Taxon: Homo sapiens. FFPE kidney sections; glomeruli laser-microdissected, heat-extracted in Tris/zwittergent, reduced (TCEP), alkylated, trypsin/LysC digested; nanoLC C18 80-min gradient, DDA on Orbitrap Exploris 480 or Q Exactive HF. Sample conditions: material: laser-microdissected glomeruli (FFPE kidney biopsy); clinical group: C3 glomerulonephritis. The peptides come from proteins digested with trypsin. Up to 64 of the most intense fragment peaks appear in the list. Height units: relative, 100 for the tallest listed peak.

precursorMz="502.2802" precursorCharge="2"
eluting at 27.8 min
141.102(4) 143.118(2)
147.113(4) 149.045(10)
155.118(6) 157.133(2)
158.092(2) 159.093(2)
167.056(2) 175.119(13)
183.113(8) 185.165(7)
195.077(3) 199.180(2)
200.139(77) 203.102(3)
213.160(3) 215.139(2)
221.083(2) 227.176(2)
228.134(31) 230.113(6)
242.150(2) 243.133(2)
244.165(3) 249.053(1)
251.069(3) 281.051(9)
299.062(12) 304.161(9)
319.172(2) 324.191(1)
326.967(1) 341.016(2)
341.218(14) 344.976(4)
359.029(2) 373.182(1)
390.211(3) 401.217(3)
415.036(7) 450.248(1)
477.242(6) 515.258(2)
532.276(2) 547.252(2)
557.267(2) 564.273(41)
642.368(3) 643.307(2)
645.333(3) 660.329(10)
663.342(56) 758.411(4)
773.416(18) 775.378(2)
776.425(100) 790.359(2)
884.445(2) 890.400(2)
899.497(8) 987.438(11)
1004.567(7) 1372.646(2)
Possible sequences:
  NILVSSAGSR (0.99)
Mods: none
Chemical formula: C41H74N14O15
Calculated mass: 1002.5458 Da
Precursor mass error: +0.0 ppm
Intensity explained: 65%
Bond coverage: 7 of 9
From protein: Collagen alpha-3(VI) chain (COL6A3, P12111)
Position in protein: 1118-1127
Organism: Homo sapiens
Measured neutral mass: 1002.546 Da
Order not fixed by the main ion series: N1-I2, G8-S9
What each peak is: 158.092 y1-NH3, 175.119 y1, 185.165 internal LV-CO, 199.180 internal IL-CO, 200.139 a2, 213.160 internal LV, 227.176 internal IL, 228.134 b2, 319.172 y3, 324.191 b3-NH3, 341.218 b3, 373.182 y4-NH3, 390.211 y4, 477.242 y5, 547.252 y6-NH3, 564.273 y6, 645.333 y7-H2O, 663.342 y7, 758.411 y8-H2O, 776.425 y8